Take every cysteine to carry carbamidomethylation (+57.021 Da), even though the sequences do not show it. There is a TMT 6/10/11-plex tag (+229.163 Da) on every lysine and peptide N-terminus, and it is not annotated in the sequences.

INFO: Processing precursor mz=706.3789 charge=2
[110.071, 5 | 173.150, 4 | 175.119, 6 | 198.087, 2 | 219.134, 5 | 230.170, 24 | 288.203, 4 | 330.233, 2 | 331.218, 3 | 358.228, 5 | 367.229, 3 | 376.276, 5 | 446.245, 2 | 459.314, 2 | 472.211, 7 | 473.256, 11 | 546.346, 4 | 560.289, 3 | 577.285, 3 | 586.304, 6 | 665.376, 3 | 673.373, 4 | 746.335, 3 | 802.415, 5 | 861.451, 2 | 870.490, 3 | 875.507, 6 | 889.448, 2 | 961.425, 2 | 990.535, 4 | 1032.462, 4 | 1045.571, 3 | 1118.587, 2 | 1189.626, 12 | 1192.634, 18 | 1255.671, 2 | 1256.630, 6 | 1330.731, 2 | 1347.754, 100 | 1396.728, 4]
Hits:
1. QDSLESM[Oxidation]K	90%
Elemental formula: C53[13C]8H104N12[15N]2O21S | Intensity explained: 27% | Backbone bonds with an ion: 7 of 7 | From protein: Desmoplakin (DSP, P15924) | Residues: 909-916 | Order not shown by the fragments: none
Assignments: tag ion = 230.170, a1 = 330.233, b1 = 358.228, y1 = 376.276, y2-CH4SO = 459.314, b2 = 473.256, y3-CH4SO = 546.346, b3 = 560.289, b4 = 673.373, b5 = 802.415, a6 = 861.451, y6-CH4SO = 875.507, b6 = 889.448, y7-CH4SO = 990.535

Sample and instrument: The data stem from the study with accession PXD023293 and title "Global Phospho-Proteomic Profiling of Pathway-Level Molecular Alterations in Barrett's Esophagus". Taxonomy: Homo sapiens. Sample conditions: material: esophageal biopsy; multiplexed: Barrett's esophagus, paired adjacent normal and non-Barrett's control biopsies. The digest was prepared with trypsin. MS used: Q Exactive HF-X. Where isotope peaks gave a fragment's charge, it was converted to its singly charged m/z.